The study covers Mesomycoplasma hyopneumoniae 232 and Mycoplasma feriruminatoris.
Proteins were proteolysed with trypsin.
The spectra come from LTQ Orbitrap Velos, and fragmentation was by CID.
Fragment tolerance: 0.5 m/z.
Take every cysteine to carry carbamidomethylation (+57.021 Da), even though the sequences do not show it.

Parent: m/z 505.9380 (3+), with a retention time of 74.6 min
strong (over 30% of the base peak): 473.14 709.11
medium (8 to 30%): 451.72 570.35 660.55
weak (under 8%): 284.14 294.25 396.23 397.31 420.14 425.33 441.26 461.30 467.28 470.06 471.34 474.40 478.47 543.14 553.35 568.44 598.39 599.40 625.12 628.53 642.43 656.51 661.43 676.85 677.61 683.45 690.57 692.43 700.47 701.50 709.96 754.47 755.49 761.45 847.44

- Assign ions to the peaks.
  y3 +LHK (397.31), y5 +NS (598.39), y6 +Y (761.45), y9++ +NM(+15.99)L (568.44), y10++ +L (625.12), y11++ +A (660.55), y12++ +P (709.11), y12+++ (473.14), y5 13C (599.40)

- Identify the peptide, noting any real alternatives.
  * VPALNM(+15.99)LYNSLHK | 0.99

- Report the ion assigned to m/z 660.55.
  m/z 660.55: y11++, the last 11 residues (ALNMLYNSLHK), charge 2+.

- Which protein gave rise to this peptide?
  Small ribosomal subunit protein uS12 (rpsL, Q601W6, Mesomycoplasma hyopneumoniae), residues 21 to 33.